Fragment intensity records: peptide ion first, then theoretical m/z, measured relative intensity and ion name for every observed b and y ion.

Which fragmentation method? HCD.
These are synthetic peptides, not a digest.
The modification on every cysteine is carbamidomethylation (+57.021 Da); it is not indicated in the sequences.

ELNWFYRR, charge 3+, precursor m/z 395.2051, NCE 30
[471.241,999] y6++
[414.219,648] y5++
[321.180,473] y4++
[175.119,253] y1+
[527.783,133] y7++
[247.645,100] y3++
[641.352,41] y4+
[494.283,23] y3+
[166.114,12] y2++

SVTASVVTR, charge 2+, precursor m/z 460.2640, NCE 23
[733.420,999] y7+
[187.108,351] b2+
[561.336,314] y5+
[632.373,217] y6+
[367.214,149] y7++
[288.155,95] b3+
[474.303,76] y4+
[375.235,74] y3+
[359.193,22] b4+
[276.167,19] y2+
[446.225,14] b5+
[175.119,11] y1+
[416.748,11] y8++
[281.171,5] y5++

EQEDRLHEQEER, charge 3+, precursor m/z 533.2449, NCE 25
[670.813,999] y10++
[304.162,318] y2+
[690.305,309] y5+
[548.778,266] y8++
[606.292,256] y9++
[647.787,248] b10++
[561.263,218] y4+
[454.715,178] b7++
[519.236,154] b8++
[258.108,144] b2+
[414.186,114] y6++
[175.119,94] y1+
[734.842,85] y11++
[433.204,69] y3+
[712.308,65] b11++
[583.265,52] b9++
[771.363,42] b6+
[827.364,33] y6+
[908.422,30] b7+
[470.728,29] y7++
[345.656,24] y5++
[387.151,17] b3+
[502.178,7] b4+
[940.448,5] y7+
[329.643,4] b5++

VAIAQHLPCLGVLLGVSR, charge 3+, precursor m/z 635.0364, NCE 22
[630.350,999] b12++
[418.241,907] y4+
[686.892,785] b13++
[866.998,704] y16++
[580.816,703] b11++
[531.325,594] y5+
[644.409,533] y6+
[800.499,378] y8+
[743.434,352] b14++
[810.456,350] y15++
[495.763,210] b9++
[171.113,182] b2+
[552.305,168] b10++
[585.837,164] y11++
[902.517,164] y17++
[1160.625,139] b11+
[1259.693,135] b12+
[322.708,117] y6++
[733.436,101] b7+
[990.519,97] b9+
[361.219,91] y3+
[774.938,85] y14++
[771.945,84] b15++
[262.151,68] y2+
[1103.603,67] b10+
[284.197,67] b3+
[913.583,64] y9+
[710.908,56] y13++
[372.242,55] y7++
[1170.666,45] y11+
[821.479,20] b16++
[266.166,18] y5++
[642.379,18] y12++
[175.119,15] y1+
[457.295,15] y9++
[1372.777,13] b13+
[620.352,13] b6+
[355.234,12] b4+

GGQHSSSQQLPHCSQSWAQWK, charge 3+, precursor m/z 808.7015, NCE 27
[707.820,999] y11++
[1414.632,784] y11+
[1022.968,777] y17++
[1010.465,719] b10+
[333.192,632] y2+
[1046.456,511] b19++
[897.381,488] b9+
[380.168,422] b4+
[1180.520,407] y9+
[979.452,348] y16++
[449.194,309] b9++
[982.427,309] b18++
[467.200,289] b5+
[1091.498,283] y18++
[1020.490,270] y8+
[810.353,232] b15++
[532.288,222] y4+
[659.293,211] y10++
[147.113,199] y1+
[769.322,194] b8+
[1317.579,179] y10+
[622.792,172] b12++
[764.362,172] y12++
[853.869,169] b16++
[935.936,159] y15++
[805.399,135] y6+
[461.251,122] y3+
[946.908,117] b17++
[385.165,117] b8++
[505.736,111] b10++
[554.232,104] b6+
[718.367,99] y5+
[1139.496,92] b20++
[746.323,78] b14++
[243.109,76] b3+
[702.807,66] b13++
[641.264,55] b7+
[115.050,47] b2+

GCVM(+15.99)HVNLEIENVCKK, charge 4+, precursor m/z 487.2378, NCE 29
[576.964,999] y14+++
[741.890,588] y12++
[543.941,547] y13+++
[218.059,522] b2+
[648.350,471] y5+
[777.392,310] y6+
[445.742,276] y7++
[435.238,253] y3+
[890.476,224] y7+
[623.827,222] y10++
[147.113,221] y1+
[673.361,216] y11++
[494.929,216] y12+++
[566.805,158] y9++
[510.263,145] y8++
[324.679,131] y5++
[534.307,129] y4+
[389.200,106] y6++
[528.734,102] b9++
[464.212,74] b8++
[1019.519,66] y8+
[815.408,61] y13++
[630.307,58] y15+++
[1056.460,49] b9+
[407.670,48] b7++
[927.418,43] b8+
[601.222,40] b5+
[275.208,39] y2+
[1246.646,38] y10+
[814.333,36] b7+
[585.276,33] b10++
[267.657,29] y4++
[649.797,29] b11++
[317.128,29] b3+
[700.291,26] b6+
[449.243,23] y11+++
[301.115,22] b5++
[378.206,18] y9+++

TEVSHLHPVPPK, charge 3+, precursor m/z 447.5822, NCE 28
[341.218,999] y3+
[555.825,795] y10++
[231.098,510] b2+
[506.290,350] y9++
[500.764,213] b9++
[147.113,187] y1+
[269.173,139] y5++
[537.340,136] y5+
[620.346,133] y11++
[804.400,102] b7+
[462.774,98] y8++
[402.704,97] b7++
[244.166,91] y2+
[667.341,71] b6+
[1000.521,54] b9+
[674.398,46] y6+
[330.166,38] b3+
[171.113,36] y3++

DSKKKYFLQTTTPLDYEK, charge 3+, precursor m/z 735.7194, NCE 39
[764.383,999] y6+
[439.219,564] y3+
[147.113,556] y1+
[554.246,438] y4+
[276.155,210] y2+
[667.330,181] y5+
[865.430,160] y7+
[1067.526,150] y9+
[382.695,128] y6++
[966.478,116] y8+
[587.351,87] b5+
[459.256,79] b4+
[897.483,76] b7+
[1010.567,68] b8+
[294.179,64] b5++
[750.414,60] b6+
[505.787,59] b8++
[331.161,59] b3+
[203.066,59] b2+
[449.245,47] b7++